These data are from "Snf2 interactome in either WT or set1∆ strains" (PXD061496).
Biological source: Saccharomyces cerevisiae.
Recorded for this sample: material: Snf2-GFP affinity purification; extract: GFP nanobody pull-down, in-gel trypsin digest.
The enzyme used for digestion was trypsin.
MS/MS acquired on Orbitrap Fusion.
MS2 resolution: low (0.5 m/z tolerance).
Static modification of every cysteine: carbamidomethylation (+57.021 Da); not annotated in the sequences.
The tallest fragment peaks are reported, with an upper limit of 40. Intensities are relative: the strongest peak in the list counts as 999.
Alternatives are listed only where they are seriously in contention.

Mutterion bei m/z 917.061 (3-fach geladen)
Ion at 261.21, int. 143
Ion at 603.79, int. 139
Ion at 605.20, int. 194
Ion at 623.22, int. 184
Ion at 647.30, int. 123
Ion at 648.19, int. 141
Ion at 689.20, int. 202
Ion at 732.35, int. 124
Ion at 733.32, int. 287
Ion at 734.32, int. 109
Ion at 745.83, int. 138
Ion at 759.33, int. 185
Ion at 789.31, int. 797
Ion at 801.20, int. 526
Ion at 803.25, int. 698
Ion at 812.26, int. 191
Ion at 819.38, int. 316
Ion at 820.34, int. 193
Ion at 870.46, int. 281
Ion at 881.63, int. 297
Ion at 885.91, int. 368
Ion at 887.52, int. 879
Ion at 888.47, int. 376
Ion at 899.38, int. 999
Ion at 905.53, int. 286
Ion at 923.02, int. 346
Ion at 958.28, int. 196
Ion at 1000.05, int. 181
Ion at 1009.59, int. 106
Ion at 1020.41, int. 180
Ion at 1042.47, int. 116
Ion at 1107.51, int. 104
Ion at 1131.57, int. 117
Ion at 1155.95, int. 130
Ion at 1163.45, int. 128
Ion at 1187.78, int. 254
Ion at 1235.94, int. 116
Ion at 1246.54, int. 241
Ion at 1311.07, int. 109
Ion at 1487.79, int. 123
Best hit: KYDEITHPPSTTDDEN(deam)GDKNDN(deam)GGK
Conf.: leaning, 80%
Next best: KYDEITHPPSTTDDEN(deam)GDKN(deam)DNGGK [doubtful, 5%]
Organism: Saccharomyces cerevisiae
Precursor neutral mass: 2748.161 Da
Matched peaks, taking the likeliest candidate:
b(7): 887.52
b(14)^2: 801.20
b(7) isotope: 888.47
b(16)^2: 923.02
y(7): 733.32
y(9): 905.53
b(7)-17: 870.46
b(21)^2: 1187.78
y(12)-18: 1246.54
y(6): 605.20
b(18)-18^2: 1000.05
y(10): 1020.41
y(3): 261.21
y(11)-18: 1131.57
b(22)-18^2: 1235.94
y(7) isotope: 734.32
y(24)^2: 1311.07
y(21)^2: 1107.51